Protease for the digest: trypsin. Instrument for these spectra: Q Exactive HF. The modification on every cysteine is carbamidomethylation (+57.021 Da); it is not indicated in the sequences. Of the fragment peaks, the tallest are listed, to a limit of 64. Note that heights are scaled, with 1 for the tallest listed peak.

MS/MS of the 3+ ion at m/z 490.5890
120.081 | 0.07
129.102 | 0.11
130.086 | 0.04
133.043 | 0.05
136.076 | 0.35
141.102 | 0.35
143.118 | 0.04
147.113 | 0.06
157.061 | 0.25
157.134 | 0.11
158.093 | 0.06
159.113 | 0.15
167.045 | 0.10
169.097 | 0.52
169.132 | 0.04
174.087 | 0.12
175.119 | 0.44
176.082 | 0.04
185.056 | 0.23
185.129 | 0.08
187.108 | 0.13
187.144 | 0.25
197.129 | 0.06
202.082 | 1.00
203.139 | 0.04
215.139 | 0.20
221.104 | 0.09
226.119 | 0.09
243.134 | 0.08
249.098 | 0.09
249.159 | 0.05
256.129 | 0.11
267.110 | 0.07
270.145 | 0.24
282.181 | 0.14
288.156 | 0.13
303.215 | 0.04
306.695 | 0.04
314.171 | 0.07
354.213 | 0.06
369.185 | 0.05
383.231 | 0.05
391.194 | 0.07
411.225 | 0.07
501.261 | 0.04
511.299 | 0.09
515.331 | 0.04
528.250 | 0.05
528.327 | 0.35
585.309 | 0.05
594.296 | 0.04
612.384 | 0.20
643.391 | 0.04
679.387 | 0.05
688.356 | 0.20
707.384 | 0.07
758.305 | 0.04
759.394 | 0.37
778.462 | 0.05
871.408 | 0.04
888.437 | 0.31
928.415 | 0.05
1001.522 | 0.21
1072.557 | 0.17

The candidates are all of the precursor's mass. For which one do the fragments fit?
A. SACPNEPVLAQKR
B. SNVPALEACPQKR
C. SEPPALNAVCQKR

Candidate B, SNVPALEACPQKR.

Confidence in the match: 0.99
Annotation: 175.119 (y1) | 303.215 (y2) | 528.327 (y4) | 688.356 (y5) | 759.394 (y6) | 888.437 (y7) | 1001.522 (y8) | 501.261 (y8(2+)) | 1072.557 (y9) | 585.309 (y10(2+)) | 202.082 (b2) | 158.093 (y1-17) | 511.299 (y4-17) | 871.408 (y7-17) | 185.056 (b2-17) | 174.087 (a2) | 141.102 (int(PA-28)) | 157.134 (int(AL-28)) | 169.097 (int(PA)) | 169.132 (int(VP-28)) | 185.129 (int(AL)) | 197.129 (int(VP)) | 215.139 (int(LE-28)) | 226.119 (int(PQ)) | 243.134 (int(LE)) | 282.181 (int(PAL)) | 314.171 (int(ALE)) | 354.213 (int(PQK)) | 411.225 (int(PALE)) | 133.043 (imm C(cam))